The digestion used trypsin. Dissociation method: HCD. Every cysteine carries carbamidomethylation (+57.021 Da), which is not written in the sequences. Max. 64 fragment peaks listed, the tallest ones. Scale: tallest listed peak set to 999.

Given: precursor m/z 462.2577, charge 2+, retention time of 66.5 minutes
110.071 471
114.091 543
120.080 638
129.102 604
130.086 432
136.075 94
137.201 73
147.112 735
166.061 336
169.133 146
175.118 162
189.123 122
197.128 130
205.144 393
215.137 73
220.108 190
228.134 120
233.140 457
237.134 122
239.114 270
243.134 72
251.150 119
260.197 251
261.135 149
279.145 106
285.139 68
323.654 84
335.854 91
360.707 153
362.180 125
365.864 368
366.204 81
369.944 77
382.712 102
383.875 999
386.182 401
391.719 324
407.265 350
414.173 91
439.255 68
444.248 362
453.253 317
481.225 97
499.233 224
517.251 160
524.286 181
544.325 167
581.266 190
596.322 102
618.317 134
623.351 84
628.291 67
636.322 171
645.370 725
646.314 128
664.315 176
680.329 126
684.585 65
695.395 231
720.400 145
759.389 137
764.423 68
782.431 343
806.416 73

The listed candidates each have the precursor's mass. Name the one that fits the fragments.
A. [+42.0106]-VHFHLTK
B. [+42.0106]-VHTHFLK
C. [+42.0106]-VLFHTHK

B
Count the b and y ions that match: 5 for A, 10 for B and 3 for C.

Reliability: very high, 99%
Annotated peaks: 147.112 y1, 645.370 y5, 120.080 F immonium, 129.102 y1-H2O, 114.091 a1, 110.071 H immonium, 130.086 y1-NH3, 386.182 internal THF, 407.265 y3, 782.431 y6, 391.719 y6^2, 453.253 parent-H2O^2, 239.114 internal HT, 260.197 y2, 664.315 b5, 636.322 a5, 544.325 y4, 517.251 b4, 261.135 b2-H2O, 759.389 b6-H2O, 646.314 b5-H2O, 362.180 b3-H2O, 251.150 a2, 279.145 b2, 382.712 y6-H2O^2, 323.654 b5-H2O^2, 764.423 y6-H2O